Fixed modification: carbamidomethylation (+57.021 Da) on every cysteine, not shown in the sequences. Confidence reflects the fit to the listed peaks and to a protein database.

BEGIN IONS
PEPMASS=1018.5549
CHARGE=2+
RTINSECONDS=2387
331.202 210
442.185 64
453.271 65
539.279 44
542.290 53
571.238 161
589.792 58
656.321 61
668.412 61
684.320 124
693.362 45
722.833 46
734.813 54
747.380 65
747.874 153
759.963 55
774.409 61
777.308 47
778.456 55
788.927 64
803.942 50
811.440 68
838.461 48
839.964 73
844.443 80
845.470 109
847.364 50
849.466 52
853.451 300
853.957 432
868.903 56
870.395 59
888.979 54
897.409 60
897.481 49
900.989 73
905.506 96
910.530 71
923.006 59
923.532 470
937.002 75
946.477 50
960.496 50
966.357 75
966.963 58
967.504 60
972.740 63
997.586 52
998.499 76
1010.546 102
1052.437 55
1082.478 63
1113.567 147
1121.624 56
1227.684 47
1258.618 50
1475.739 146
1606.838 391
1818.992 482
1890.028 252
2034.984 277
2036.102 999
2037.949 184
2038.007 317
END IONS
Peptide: EGTRPAVVIPTNEELVIAQ
Probability correct: 0.90
PTMs: none | Intensity explained: 60% | Bonds covered: 7 of 18 | Protein: Acetate kinase (ackA, P0A6A5) | Specificity: one end was not made by the enzyme | Order not shown by the fragments: E1-I9, P10-T11, N12-E14
Explained peaks: precursor at 2036.102 | b(17) at 1818.992 | b(9) at 923.532 | b(16)++ isotope at 853.957 | b(15) at 1606.838 | b(16)++ at 853.451 | b(18) at 1890.028 | y(3) at 331.202 | PTNEE internal at 571.238 | y(10) at 1113.567 | b(14)-H2O at 1475.739 | PTNEEL internal at 684.320 | b(9)-H2O at 905.506 | b(16)-H2O++ at 844.443 | y(9)-H2O at 998.499 | b(18)-NH3++ at 937.002 | b(17)-H2O++ at 900.989 | b(9)-H2O++ at 453.271 | b(14)++ at 747.380 | b(11) at 1121.624 | y(8)-H2O at 897.481 | b(7)-H2O at 693.362

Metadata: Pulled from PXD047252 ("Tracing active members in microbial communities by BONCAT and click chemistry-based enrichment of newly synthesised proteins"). The study's record names Saccharomyces cerevisiae and Escherichia coli str. K-12 substr. W3110. Conditions of this sample: extract: newly synthesised protein eluate (amino acid-blocked streptavidin beads). Protein cleavage by trypsin. Note that the instrument was Bruker Daltonics timsTOF series.